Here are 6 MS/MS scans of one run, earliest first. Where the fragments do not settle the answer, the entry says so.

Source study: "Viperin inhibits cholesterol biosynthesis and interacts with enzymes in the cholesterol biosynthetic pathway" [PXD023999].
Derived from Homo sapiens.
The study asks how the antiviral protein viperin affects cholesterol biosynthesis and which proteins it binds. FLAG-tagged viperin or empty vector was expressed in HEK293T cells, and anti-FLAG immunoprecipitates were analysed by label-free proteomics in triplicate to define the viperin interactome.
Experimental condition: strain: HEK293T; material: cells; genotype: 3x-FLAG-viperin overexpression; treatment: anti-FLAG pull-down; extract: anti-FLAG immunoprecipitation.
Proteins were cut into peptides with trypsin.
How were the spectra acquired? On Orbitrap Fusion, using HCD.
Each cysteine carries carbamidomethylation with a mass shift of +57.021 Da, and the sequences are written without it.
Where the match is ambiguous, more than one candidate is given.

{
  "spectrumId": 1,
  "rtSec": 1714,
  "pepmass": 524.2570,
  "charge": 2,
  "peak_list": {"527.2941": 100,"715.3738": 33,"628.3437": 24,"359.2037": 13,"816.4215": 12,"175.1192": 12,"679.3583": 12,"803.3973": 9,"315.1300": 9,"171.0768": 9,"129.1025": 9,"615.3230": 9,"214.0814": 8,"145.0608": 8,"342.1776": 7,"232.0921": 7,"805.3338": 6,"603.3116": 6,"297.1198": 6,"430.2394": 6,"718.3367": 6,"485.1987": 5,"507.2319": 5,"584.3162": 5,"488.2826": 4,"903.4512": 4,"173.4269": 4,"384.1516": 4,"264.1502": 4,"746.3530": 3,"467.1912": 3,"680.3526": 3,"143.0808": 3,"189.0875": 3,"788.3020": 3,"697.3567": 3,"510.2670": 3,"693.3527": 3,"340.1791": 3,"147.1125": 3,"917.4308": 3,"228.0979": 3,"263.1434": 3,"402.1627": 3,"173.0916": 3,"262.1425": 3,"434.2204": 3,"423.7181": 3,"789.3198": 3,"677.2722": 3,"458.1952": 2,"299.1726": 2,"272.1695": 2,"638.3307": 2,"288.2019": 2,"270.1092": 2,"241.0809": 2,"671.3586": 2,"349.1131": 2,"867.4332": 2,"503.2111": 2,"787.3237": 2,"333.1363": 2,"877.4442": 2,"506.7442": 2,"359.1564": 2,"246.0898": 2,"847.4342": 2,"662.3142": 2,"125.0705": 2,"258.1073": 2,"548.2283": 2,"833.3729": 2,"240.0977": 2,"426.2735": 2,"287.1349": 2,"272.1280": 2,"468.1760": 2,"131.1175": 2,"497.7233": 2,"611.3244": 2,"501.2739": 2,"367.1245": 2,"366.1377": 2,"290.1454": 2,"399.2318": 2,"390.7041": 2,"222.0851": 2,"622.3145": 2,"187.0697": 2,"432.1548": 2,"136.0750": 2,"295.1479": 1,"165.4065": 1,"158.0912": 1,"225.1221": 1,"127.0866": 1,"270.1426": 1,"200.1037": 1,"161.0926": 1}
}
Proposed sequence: SGSTESLNPR
Reliability: fairly confident
Fragment matches: 715.3738 (y6) | 816.4215 (y7) | 175.1192 (y1) | 315.1300 (b4-H2O) | 214.0814 (b3-H2O) | 145.0608 (b2) | 232.0921 (b3) | 903.4512 (y8) | 697.3567 (y6-H2O) | 272.1695 (y2) | 333.1363 (b4) | 158.0912 (y1-NH3)

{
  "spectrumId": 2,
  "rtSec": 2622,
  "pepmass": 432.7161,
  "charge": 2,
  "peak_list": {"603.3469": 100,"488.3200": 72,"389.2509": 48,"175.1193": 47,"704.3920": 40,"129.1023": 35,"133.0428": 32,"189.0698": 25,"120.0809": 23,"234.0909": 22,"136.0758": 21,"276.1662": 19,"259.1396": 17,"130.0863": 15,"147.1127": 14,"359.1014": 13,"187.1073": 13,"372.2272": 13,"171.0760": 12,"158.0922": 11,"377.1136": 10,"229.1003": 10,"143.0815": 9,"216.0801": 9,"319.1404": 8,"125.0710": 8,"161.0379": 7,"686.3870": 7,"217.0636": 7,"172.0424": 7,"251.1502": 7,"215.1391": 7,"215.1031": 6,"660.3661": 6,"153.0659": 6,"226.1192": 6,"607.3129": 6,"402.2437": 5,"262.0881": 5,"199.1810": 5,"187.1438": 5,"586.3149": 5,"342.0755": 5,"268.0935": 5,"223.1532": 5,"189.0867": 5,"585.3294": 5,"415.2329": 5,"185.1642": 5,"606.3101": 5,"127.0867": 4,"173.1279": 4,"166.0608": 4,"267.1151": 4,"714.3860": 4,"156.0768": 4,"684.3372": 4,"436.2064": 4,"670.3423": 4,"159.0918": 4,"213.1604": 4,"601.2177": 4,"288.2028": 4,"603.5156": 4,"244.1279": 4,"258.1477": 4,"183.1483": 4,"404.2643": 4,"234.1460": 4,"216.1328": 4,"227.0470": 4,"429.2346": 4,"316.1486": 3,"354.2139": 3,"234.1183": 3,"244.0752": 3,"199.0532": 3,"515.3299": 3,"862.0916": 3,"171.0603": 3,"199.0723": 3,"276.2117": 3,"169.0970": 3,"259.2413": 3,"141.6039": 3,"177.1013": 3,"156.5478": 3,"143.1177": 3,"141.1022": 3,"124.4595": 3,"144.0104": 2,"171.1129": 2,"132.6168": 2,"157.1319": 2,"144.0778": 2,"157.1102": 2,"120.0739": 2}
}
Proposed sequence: CTDVLTR
Reliability: confident
Fragment matches: 603.3469 (y5) | 488.3200 (y4) | 389.2509 (y3) | 175.1193 (y1) | 704.3920 (y6) | 133.0428 (a1) | 234.0909 (a2) | 276.1662 (y2) | 259.1396 (y2-NH3) | 359.1014 (b3-H2O) | 187.1073 (internal-DV-CO) | 372.2272 (y3-NH3) | 158.0922 (y1-NH3) | 377.1136 (b3) | 686.3870 (y6-H2O) | 215.1391 (internal-LT) | 215.1031 (internal-DV) | 262.0881 (b2) | 187.1438 (internal-LT-CO) | 586.3149 (y5-NH3) | 185.1642 (internal-VL-CO) | 213.1604 (internal-VL) | 429.2346 (internal-TDVL) | 316.1486 (internal-TDV) | 244.0752 (b2-H2O) | 157.1102 (y1-H2O)

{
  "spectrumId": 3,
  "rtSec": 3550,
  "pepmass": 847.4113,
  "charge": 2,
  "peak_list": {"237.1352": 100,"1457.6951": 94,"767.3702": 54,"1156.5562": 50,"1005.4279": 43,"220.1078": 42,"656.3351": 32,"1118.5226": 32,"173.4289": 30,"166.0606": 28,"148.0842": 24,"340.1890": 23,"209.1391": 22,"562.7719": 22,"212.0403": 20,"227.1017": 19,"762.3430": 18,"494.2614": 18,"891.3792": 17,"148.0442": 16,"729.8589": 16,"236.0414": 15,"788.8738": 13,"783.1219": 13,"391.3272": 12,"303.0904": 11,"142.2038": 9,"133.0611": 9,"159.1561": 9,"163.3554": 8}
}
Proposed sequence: VHPEIINEN[Ammonia-loss]GNPSYK
Reliability: doubtful
Alternative assignments: VHPEIINENGN[Ammonia-loss]PSYK [doubtful]
Fragment matches for the first candidate: 237.1352 (b2) | 1457.6951 (y13) | 1005.4279 (y9) | 1118.5226 (y10) | 340.1890 (internal-PEI) | 209.1391 (a2) | 227.1017 (internal-PE) | 762.3430 (y7) | 494.2614 (y4) | 891.3792 (y8) | 788.8738 (y14-H2O(2+))

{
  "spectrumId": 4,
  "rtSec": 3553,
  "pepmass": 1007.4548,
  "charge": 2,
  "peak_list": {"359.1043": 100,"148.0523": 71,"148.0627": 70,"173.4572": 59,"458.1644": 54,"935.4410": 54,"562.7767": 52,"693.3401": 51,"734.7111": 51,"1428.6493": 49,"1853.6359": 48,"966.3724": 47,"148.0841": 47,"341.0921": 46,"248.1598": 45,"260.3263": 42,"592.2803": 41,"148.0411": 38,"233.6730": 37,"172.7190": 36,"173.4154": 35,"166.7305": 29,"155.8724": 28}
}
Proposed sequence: CSQ[Ammonia-loss]VQQDHLNQTDASATK
Reliability: tentative
Fragment matches: 359.1043 (b3) | 458.1644 (b4) | 935.4410 (y9) | 693.3401 (y7) | 966.3724 (b8) | 341.0921 (b3-H2O) | 248.1598 (y2)

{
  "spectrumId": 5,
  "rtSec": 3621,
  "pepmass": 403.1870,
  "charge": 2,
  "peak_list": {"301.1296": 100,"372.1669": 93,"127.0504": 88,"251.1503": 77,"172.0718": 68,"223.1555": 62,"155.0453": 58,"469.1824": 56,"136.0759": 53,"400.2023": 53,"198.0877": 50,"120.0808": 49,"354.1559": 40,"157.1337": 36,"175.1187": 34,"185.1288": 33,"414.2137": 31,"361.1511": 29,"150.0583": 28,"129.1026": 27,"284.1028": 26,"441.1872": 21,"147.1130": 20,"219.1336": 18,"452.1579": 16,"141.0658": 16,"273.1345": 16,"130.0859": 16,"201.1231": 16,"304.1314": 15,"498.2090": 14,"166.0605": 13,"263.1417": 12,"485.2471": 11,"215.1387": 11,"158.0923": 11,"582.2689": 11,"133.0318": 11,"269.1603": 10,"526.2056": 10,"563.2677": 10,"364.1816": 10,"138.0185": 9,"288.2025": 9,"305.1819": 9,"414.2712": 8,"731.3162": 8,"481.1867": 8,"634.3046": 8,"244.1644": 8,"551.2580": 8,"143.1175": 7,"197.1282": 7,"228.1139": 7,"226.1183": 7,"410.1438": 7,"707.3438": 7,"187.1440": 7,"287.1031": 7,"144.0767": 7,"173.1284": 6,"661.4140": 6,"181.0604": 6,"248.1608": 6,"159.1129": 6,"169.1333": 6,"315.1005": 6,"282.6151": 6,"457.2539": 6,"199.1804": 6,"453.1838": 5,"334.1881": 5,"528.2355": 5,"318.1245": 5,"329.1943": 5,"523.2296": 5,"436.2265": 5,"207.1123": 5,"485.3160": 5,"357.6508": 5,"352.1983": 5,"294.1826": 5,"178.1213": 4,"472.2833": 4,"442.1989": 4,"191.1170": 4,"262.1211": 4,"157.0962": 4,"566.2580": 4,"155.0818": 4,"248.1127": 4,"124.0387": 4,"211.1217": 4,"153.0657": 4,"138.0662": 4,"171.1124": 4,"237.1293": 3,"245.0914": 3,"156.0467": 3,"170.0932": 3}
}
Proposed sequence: GNAYHLM
Reliability: confident
Fragment matches: 172.0718 (b2) | 155.0453 (b2-NH3) | 136.0759 (Imm-Y) | 400.2023 (y3) | 150.0583 (y1) | 263.1417 (y2) | 526.2056 (b5-NH3) | 563.2677 (y4) | 731.3162 (y6-NH3) | 634.3046 (y5) | 144.0767 (a2) | 156.0467 (b2-NH3 iso1)

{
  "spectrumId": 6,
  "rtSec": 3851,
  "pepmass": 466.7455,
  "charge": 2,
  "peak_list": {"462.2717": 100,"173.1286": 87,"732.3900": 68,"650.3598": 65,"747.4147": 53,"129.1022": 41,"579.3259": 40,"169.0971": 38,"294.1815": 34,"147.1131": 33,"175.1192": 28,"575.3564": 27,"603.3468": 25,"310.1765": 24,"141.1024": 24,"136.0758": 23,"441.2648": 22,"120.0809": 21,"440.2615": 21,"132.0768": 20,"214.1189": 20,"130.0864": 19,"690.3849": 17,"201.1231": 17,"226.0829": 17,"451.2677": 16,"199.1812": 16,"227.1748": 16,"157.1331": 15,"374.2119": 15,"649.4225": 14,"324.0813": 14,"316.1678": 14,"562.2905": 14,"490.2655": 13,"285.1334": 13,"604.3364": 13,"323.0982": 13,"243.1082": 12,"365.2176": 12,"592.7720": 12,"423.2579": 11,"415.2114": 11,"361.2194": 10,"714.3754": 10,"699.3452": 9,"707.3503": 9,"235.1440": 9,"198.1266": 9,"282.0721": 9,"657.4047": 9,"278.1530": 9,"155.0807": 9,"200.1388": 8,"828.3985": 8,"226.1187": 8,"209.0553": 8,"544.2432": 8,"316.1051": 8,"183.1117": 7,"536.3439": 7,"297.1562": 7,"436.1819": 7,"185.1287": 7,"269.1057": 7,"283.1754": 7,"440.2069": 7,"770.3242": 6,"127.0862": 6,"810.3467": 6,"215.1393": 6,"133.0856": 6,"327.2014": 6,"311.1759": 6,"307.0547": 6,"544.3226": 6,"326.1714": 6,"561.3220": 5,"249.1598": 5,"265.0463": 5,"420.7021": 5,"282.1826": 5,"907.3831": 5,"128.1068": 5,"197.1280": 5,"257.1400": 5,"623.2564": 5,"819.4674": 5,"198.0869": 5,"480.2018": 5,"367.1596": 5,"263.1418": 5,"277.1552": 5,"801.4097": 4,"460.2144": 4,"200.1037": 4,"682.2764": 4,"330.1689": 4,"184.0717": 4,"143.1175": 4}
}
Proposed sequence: NQDIPAFK
Reliability: confident
Fragment matches: 462.2717 (y4) | 129.1022 (y1-H2O) | 294.1815 (y2) | 147.1131 (y1) | 575.3564 (y5) | 120.0809 (Imm-F) | 130.0864 (y1-NH3) | 690.3849 (y6) | 226.0829 (b2-NH3) | 316.1678 (internal-PAF) | 243.1082 (b2) | 365.2176 (y3) | 326.1714 (internal-DIP) | 282.1826 (internal-IPA) | 277.1552 (y2-NH3) | 801.4097 (y7-NH3)